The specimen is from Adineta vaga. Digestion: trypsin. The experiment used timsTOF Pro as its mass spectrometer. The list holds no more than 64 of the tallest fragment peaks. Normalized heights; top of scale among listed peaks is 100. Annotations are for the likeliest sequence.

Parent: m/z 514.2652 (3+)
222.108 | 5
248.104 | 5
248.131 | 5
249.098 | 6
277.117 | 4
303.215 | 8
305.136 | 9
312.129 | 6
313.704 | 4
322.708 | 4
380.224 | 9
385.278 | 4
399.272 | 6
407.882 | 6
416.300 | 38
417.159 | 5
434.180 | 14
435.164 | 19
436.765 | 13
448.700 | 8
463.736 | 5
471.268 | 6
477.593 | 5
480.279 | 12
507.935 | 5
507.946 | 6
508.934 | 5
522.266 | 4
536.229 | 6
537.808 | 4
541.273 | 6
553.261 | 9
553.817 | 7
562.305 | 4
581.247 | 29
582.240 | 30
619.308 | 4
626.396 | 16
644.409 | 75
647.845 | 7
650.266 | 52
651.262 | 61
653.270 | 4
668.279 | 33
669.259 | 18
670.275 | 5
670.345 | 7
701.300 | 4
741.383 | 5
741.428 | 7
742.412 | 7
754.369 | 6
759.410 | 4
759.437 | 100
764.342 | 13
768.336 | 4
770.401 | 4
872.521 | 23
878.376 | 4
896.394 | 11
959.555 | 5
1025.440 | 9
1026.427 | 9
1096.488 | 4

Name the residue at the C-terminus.
R = arginine.

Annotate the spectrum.
y6: 759.437
y5: 644.409
b6-H2O: 651.262
y3: 416.300
b5: 582.240
y7: 872.521
b4: 435.164
b6: 669.259
y5-H2O: 626.396
y7^2: 436.765
b7-H2O: 764.342
y8^2: 480.279
y6^2: 380.224
b9: 1026.427
y2: 303.215
y9^2: 553.817
y6-H2O: 741.428
y6-NH3: 742.412
y3-NH3: 399.272
b2: 249.098
y8: 959.555
y5-H2O^2: 313.704
y5^2: 322.708
internal EF: 277.117

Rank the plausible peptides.
[Gln->pyro-Glu]-QHGEFSIDEVIKR (99%)

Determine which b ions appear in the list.
b2, b4, b5, b6 and b9.

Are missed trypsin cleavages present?
1 missed: after K12.

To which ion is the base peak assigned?
m/z 759.437, ion y6, the last 6 residues (DEVIKR), charge 1+.